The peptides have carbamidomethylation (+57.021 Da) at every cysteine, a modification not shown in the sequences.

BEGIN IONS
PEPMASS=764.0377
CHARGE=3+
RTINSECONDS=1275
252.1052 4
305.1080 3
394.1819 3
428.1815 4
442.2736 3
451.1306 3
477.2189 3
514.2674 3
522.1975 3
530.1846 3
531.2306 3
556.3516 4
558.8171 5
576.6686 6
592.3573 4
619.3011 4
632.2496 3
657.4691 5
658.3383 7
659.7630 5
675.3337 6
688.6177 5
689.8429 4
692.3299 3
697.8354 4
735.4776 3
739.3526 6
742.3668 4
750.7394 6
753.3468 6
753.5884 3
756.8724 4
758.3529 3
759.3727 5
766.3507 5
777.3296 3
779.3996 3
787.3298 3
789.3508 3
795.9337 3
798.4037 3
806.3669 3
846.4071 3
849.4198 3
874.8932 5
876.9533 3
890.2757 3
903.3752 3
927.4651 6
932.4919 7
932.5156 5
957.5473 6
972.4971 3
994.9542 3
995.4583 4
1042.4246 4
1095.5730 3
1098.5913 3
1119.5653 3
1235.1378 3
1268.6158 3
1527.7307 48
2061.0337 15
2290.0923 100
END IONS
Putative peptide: DNHATYQLDLFSGVAHGFAAR
Posterior probability: 60%
Assigned peaks: 2290.0923 p+ | 2061.0337 y(19)+ | 658.3383 y(6)+ | 758.3529 p-NH3+++ | 972.4971 y(10)+ | 1119.5653 y(11)+ | 522.1975 b(5)-NH3+

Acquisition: Species sampled: Saccharomyces cerevisiae. Vacuoles were isolated from wild-type and vps35 deletion Saccharomyces cerevisiae grown to stationary phase and analysed by label-free proteomics. The aim was to identify retromer cargoes that accumulate in vacuoles when the retromer subunit Vps35 is missing. The enzyme used for digestion was trypsin. For these measurements the instrument was timsTOF Pro.